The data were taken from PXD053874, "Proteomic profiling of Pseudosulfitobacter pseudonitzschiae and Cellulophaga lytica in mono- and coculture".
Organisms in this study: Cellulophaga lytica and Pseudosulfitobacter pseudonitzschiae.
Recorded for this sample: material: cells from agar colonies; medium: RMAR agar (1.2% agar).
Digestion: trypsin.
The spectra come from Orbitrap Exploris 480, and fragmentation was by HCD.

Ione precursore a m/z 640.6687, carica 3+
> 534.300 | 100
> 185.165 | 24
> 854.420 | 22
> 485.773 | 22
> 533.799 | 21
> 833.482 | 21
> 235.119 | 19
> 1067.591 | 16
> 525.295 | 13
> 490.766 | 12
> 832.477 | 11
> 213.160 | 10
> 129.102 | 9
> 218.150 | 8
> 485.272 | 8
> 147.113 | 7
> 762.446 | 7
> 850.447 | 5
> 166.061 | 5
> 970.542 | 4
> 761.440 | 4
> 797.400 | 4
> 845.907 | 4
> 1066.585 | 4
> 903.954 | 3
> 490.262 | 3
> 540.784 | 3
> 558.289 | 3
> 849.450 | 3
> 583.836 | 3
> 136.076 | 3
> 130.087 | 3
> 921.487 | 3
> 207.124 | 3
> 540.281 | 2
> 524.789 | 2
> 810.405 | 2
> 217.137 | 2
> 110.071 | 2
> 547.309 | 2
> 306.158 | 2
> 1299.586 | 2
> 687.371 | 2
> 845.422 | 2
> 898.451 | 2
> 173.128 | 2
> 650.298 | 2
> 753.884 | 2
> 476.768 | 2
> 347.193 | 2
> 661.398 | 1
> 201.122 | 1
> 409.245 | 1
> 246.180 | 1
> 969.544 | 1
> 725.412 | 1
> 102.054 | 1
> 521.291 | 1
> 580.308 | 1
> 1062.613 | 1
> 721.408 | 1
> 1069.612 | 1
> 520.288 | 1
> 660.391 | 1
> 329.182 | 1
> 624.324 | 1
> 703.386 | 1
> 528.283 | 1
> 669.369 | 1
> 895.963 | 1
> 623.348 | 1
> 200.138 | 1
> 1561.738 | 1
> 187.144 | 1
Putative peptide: LVNSTRPNLDTANDYVK (very strong, 99%)
Elemental formula: C82H134N24O29 | Calculated monoisotopic mass: 1918.9749 Da | Precursor mass error: +4.9 ppm | Share of listed intensity explained: 22% | Bonds covered: 8 of 16 | Taxon: Cellulophaga lytica
Ions assigned:
a2: 185.165
y15++: 854.420
b2: 213.160
y1-H2O: 129.102
y1: 147.113
y14++: 797.400
y15-NH3++: 845.907
y16++: 903.954
Y immonium: 136.076
y1-NH3: 130.087
y7: 810.405
y15-H2O++: 845.422
y13++: 753.884
y3: 409.245
y2: 246.180
Another precursor seems to contribute: LVPHATLSIEAK, 2+, precursor 639.88. Ions: y2 218.150, y3 347.193, y5 547.309, y6 660.391, y7 761.440, y8 832.477, y9 969.544, y10 1066.585